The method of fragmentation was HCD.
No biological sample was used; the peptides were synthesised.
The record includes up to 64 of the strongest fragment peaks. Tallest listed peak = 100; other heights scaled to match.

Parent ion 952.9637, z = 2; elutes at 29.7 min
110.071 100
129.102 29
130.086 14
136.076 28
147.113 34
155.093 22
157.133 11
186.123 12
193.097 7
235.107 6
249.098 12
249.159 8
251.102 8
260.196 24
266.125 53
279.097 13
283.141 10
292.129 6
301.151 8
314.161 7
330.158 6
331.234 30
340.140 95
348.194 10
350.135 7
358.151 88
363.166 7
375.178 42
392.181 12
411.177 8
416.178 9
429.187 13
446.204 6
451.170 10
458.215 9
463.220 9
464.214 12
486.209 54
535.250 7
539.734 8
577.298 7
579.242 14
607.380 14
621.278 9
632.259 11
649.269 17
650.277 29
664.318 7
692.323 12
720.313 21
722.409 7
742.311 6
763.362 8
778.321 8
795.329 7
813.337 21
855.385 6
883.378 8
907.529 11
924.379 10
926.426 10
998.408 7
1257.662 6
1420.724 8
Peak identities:
110.071 → H immonium
129.102 → y1-H2O
130.086 → y1-NH3
136.076 → Y immonium
147.113 → y1
186.123 → internal GK
193.097 → a2
235.107 → internal YA
251.102 → internal YD-CO
260.196 → y2
266.125 → internal HQ
279.097 → internal YD
292.129 → internal QY
301.151 → internal DGK
330.158 → a3
331.234 → y3
340.140 → b3-H2O
348.194 → internal YIA
350.135 → internal AYD
358.151 → b3
363.166 → internal QYA
392.181 → internal DYI
416.178 → internal DGKD
429.187 → internal YHQ
458.215 → a4
463.220 → internal DYIA
464.214 → internal YDGK
486.209 → b4
607.380 → y5
621.278 → a5
649.269 → b5
720.313 → b6
722.409 → y6
855.385 → a7
883.378 → b7
907.529 → y8
998.408 → b8
Top hit: GYHQYAYDGKDYIALK
P(correct): 0.99
Elemental formula: C89H125N21O26
Calculated mass: 1903.9105 Da
Precursor mass error: +1.3 ppm
Intensity explained: 72%
Neutral mass: 1903.913 Da
Order taken from the database: G1-H3, G9-K10, Y12-I13